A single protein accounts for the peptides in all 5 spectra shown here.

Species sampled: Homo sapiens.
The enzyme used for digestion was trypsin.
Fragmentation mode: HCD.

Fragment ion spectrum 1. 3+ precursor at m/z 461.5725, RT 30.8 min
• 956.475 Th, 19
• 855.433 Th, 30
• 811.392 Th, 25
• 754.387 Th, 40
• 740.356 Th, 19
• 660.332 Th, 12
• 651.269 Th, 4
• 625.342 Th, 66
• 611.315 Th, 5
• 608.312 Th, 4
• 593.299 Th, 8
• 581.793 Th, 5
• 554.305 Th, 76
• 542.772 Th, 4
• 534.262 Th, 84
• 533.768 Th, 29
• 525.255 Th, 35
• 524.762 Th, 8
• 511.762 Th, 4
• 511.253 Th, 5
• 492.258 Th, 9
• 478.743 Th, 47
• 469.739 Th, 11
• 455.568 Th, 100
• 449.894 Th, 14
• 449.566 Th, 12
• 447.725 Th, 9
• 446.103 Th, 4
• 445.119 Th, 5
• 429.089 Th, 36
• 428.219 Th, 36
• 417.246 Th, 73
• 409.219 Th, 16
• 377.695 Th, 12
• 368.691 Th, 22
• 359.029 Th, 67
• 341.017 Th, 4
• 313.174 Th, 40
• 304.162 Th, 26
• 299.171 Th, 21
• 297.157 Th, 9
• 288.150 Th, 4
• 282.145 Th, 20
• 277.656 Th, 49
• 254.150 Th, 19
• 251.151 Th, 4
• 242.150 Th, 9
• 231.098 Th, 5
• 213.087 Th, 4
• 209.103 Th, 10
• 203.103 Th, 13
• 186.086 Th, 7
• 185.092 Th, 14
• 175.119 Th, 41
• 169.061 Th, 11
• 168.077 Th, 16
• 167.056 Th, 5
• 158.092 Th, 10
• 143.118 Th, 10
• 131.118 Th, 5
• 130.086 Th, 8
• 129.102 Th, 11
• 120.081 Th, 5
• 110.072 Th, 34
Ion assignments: 175.119: y1 | 304.162: y2 | 417.246: y3 | 554.305: y4 | 277.656: y4(2+) | 625.342: y5 | 313.174: y5(2+) | 754.387: y6 | 377.695: y6(2+) | 855.433: y7 | 428.219: y7(2+) | 956.475: y8 | 478.743: y8(2+) | 542.772: y9(2+) | 186.086: b2 | 299.171: b3 | 608.312: y5-NH3 | 368.691: y6-H2O(2+) | 469.739: y8-H2O(2+) | 533.768: y9-H2O(2+) | 534.262: y9-NH3(2+) | 168.077: b2-H2O | 169.061: b2-NH3 | 282.145: b3-NH3 | 409.219: b4-H2O | 511.253: b5-NH3 | 611.315: b6-H2O | 740.356: b7-H2O | 811.392: b8-H2O | 158.092: a2 | 455.568: prec-H2O(3+) | 185.092: TT-H2O internal | 203.103: TT internal | 209.103: AH internal | 213.087: TQ[Deamidated]-H2O internal | 231.098: TQ[Deamidated] internal | 242.150: LQ internal | 251.151: HL internal | 110.072: imm(H)
Match: QGLQTTQ[Deamidated]AHLER, 0.99

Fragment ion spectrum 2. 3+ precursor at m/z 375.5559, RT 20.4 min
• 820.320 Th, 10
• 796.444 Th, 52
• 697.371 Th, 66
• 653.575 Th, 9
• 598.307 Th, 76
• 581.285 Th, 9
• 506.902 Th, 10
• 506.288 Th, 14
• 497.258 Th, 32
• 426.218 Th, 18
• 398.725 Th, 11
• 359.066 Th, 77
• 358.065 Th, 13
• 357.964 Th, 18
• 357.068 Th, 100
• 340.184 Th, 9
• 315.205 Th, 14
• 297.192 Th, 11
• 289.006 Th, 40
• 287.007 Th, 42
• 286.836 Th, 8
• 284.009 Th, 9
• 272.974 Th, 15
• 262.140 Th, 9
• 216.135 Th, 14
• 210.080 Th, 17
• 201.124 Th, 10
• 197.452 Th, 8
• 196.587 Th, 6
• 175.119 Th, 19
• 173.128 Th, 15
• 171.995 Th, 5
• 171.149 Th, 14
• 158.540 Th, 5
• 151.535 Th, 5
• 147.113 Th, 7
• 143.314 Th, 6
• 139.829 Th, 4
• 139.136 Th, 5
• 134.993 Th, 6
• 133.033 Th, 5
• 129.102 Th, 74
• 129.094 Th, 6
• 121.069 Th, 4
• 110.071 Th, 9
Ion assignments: 175.119: y1 | 426.218: y3 | 497.258: y4 | 598.307: y5 | 697.371: y6 | 796.444: y7 | 398.725: y7(2+) | 506.288: y9(2+) | 201.124: b2 | 581.285: y5-NH3 | 340.184: y6-H2O(2+) | 173.128: a2 | 297.192: SKV-H2O internal | 315.205: SKV internal | 110.071: imm(H)
Match: LSKVVTANHR, 0.99

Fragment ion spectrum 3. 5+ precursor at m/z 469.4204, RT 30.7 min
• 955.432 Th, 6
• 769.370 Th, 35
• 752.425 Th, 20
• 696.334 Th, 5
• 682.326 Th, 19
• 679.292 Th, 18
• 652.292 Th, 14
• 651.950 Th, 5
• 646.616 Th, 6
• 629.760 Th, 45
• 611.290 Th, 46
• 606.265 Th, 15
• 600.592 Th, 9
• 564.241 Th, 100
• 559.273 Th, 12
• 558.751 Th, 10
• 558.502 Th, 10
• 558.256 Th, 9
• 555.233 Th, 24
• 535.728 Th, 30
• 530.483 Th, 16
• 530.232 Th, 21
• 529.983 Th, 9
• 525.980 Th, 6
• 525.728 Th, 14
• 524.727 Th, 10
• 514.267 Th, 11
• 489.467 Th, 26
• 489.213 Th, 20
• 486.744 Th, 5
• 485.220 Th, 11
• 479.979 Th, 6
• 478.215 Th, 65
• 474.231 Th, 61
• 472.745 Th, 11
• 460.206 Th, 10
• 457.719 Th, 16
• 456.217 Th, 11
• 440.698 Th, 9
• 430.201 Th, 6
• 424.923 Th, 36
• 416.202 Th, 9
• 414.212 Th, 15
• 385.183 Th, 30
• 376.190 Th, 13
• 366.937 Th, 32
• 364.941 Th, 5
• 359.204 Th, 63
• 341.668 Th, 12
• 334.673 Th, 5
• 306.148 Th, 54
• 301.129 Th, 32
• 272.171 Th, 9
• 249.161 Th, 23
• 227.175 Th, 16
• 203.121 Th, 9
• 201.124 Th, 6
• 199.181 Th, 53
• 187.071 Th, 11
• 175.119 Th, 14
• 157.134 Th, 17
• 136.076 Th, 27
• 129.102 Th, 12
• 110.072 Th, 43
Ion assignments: 175.119: y1 | 272.171: y2 | 359.204: y3 | 474.231: y4 | 611.290: y5 | 306.148: y5(2+) | 682.326: y6 | 341.668: y6(2+) | 385.183: y7(2+) | 955.432: y9 | 478.215: y9(2+) | 535.728: y10(2+) | 564.241: y11(2+) | 629.760: y12(2+) | 679.292: y13(2+) | 606.265: y17(3+) | 651.950: y18(3+) | 227.175: b2 | 456.217: y4-H2O | 440.698: y8-H2O(2+) | 555.233: y11-H2O(2+) | 199.181: a2 | 187.071: GE internal | 301.129: YH internal | 414.212: LYH internal | 460.206: SDKE internal | 110.072: imm(H) | 136.076: imm(Y)
Match: LLYHSDKEVMGDGESAHDSPR, 0.99

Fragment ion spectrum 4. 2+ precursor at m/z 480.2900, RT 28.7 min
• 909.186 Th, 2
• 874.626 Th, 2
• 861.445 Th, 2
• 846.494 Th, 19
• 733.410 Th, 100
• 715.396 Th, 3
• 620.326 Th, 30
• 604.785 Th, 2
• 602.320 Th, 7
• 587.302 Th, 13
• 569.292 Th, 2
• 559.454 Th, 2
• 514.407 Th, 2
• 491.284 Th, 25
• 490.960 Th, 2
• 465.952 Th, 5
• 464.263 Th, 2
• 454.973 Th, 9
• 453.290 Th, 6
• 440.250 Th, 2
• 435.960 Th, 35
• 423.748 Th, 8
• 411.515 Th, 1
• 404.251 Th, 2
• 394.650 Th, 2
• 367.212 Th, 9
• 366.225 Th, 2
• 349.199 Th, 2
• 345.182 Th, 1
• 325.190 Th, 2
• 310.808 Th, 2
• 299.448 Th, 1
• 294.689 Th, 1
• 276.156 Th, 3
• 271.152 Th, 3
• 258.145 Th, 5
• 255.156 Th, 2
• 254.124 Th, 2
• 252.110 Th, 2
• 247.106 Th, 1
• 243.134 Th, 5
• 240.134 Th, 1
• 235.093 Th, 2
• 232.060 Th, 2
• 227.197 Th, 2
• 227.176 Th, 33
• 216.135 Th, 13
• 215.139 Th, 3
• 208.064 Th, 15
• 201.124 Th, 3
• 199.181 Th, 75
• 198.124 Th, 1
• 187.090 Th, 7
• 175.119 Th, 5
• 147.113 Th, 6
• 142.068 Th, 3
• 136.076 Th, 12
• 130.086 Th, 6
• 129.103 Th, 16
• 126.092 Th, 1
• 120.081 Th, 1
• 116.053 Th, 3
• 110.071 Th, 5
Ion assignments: 147.113: y1 | 276.156: y2 | 404.251: y3 | 491.284: y4 | 620.326: y5 | 733.410: y6 | 367.212: y6(2+) | 846.494: y7 | 423.748: y7(2+) | 227.176: b2 | 129.103: y1-H2O | 130.086: y1-NH3 | 258.145: y2-H2O | 602.320: y5-H2O | 715.396: y6-H2O | 199.181: a2 | 198.124: SK-H2O internal | 215.139: LE-CO internal | 216.135: SK internal | 243.134: LE internal
Match: LLLESKEK, 0.90

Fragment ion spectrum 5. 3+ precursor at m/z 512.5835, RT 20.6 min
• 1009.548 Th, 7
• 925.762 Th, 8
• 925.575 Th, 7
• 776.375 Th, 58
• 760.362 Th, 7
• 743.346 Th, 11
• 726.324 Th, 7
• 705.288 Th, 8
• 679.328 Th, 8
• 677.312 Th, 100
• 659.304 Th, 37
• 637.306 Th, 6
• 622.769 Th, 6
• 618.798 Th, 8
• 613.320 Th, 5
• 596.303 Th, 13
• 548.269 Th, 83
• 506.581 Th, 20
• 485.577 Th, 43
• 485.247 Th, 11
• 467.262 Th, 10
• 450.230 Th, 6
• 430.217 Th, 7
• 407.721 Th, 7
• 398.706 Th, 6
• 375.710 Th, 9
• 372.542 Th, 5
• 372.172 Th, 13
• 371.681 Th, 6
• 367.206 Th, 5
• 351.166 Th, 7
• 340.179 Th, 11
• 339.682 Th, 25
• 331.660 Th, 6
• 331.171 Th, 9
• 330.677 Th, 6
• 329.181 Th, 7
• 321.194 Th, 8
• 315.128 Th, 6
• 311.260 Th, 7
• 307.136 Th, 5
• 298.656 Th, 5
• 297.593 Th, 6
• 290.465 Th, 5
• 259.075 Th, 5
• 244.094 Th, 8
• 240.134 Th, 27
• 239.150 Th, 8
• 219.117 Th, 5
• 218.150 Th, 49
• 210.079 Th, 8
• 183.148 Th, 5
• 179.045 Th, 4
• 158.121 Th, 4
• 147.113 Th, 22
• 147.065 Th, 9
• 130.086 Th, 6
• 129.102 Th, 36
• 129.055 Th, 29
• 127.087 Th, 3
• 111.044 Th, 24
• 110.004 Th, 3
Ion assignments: 147.113: y1 | 218.150: y2 | 548.269: y5 | 677.312: y6 | 776.375: y7 | 613.320: b5 | 760.362: b6 | 430.217: b7(2+) | 129.102: y1-H2O | 130.086: y1-NH3 | 329.181: y3-H2O | 659.304: y6-H2O | 239.150: b2-H2O | 240.134: b2-NH3 | 467.262: b4-NH3 | 596.303: b5-NH3 | 298.656: b5-NH3(2+) | 743.346: b6-NH3 | 371.681: b6-H2O(2+) | 372.172: b6-NH3(2+) | 506.581: prec-H2O(3+) | 244.094: NE internal | 315.128: NEA internal
Match: QKVQEM[Oxidation]VESNEAK, 0.99

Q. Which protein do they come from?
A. GTPase-activating protein and VPS9 domain-containing protein 1 (GAPVD1, Q14C86).

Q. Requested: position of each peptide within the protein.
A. QKVQEMVESNEAK (245-257), LLYHSDKEVMGDGESAHDSPR (1068-1088), QGLQTTQAHLER (1222-1233), LLLESKEK (1256-1263), LSKVVTANHR (1351-1360).

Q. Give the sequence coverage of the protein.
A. The covered part amounts to 64 of 1478 residues (4%).